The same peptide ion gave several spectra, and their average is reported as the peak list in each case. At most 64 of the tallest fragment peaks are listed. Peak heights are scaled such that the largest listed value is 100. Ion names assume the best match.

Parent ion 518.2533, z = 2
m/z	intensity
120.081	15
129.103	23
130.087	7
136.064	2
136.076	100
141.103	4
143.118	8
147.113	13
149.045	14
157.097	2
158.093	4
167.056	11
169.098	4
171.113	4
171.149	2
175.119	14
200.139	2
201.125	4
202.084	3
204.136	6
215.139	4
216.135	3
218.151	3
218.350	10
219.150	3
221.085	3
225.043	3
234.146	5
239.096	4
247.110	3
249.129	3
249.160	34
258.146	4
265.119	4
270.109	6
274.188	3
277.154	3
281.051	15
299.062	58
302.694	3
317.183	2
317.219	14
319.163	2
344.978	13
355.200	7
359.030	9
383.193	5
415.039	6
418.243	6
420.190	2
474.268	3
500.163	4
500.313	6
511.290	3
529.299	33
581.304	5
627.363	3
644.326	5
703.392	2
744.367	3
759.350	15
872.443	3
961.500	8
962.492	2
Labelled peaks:
- 136.076: imm(Y)
- 249.160: a2
- 529.299: y5
- 129.103: y1-H2O
- 759.350: y7
- 317.219: y3
- 147.113: y1
- 130.087: y1-NH3
- 270.109: int(PDG)
- 644.326: y6
- 383.193: int(PDGL)
- 872.443: y8
- 511.290: y5-H2O
- 277.154: b2
Call: YIDDPDGLK, probability 0.99
Modified residues: none | Formula: C46H70N10O17 | Residues whose order the peaks leave open: P5-D6, G7-L8

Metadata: This sample is of Escherichia coli origin. How were the ions fragmented? By HCD.